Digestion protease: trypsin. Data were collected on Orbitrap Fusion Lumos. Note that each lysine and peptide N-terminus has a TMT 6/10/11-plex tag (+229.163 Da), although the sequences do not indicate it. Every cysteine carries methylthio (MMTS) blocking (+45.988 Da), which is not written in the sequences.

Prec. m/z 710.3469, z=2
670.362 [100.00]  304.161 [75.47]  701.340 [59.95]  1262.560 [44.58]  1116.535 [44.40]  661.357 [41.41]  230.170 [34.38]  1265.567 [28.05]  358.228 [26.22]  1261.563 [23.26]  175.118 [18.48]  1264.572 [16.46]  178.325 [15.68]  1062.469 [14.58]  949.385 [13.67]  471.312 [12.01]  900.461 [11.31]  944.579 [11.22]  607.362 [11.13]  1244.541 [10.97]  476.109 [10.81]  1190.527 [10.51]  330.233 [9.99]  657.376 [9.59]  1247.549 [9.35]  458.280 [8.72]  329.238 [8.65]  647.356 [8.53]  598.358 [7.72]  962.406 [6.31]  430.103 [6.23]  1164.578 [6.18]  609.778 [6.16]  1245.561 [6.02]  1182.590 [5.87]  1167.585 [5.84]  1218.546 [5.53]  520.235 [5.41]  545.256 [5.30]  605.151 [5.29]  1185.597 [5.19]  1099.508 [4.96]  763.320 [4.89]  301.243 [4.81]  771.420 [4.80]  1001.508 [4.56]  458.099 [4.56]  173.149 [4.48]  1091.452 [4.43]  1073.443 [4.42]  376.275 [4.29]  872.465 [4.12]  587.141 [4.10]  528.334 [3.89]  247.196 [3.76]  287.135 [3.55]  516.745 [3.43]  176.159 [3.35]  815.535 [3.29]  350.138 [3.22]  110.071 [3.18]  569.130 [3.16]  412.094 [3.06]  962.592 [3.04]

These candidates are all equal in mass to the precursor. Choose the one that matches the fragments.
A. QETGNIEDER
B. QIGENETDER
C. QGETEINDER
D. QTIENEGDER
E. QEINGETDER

Selected: B, QIGENETDER.

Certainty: firm, 99%
Annotated peaks:
- 175.118: y1
- 230.170: cleaved tag
- 287.135: y2-NH3
- 304.161: y2
- 330.233: a1
- 358.228: b1
- 471.312: b2
- 520.235: y4
- 528.334: b3
- 657.376: b4
- 701.340: prec-H2O^2
- 763.320: y6
- 771.420: b5
- 872.465: a6
- 900.461: b6
- 949.385: y8
- 1001.508: b7
- 1062.469: y9
- 1099.508: b8-NH3
- 1116.535: b8